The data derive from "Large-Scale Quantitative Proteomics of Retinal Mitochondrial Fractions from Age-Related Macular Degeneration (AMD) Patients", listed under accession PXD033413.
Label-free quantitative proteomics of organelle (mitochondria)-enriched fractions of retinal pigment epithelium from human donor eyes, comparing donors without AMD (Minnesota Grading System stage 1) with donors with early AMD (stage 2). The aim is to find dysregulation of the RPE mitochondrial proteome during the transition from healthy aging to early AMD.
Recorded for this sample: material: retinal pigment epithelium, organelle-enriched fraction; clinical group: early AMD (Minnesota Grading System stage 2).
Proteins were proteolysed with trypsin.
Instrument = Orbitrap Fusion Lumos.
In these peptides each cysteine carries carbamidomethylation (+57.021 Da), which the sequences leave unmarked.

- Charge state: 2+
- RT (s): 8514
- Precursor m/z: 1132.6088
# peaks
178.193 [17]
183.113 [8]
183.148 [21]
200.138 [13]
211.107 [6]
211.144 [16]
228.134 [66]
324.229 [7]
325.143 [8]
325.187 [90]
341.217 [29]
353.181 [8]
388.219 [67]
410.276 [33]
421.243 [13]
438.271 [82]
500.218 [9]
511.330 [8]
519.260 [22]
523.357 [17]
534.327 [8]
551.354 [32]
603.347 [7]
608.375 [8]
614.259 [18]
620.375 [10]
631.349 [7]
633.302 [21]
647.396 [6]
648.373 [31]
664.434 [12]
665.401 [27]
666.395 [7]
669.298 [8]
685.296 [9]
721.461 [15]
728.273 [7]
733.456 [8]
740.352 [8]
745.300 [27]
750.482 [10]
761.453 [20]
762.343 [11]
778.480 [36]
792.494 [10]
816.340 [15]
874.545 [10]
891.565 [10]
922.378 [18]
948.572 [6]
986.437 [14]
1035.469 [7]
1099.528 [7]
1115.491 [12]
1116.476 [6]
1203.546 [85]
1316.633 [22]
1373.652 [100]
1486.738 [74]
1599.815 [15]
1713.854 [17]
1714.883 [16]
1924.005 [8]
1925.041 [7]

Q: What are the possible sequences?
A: LNLPINIIGLAPLCENMPSGK [0.99]

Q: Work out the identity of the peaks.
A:
y4	388.22
y5 +M	519.26
y6 +N	633.30
y7 +E	762.34
y8 +C	922.38
y11 +APL	1203.55
y12 +L	1316.63
y13 +G	1373.65
y14 +I	1486.74
y15 +I	1599.82
y16 +N	1713.85
y18 +PI	1924.01
b2 +LN	228.13
b3 +L	341.22
b4 +P	438.27
b5 +I	551.35
b6 +N	665.40
b7 +I	778.48
b8 +I	891.57
y10-17	1115.49
b2-17	211.11
b4-17	421.24
b5-17	534.33
b6-17	648.37
b7-17	761.45
b8-17	874.55
a2	200.14
a4	410.28
a5	523.36
a7	750.48
internal LP-28	183.15
internal LP	211.14
internal LPI	324.23
internal NLP	325.19
internal PLCE	500.22
internal PINIIG	608.38
internal PLCEN	614.26
internal PLCENM	745.30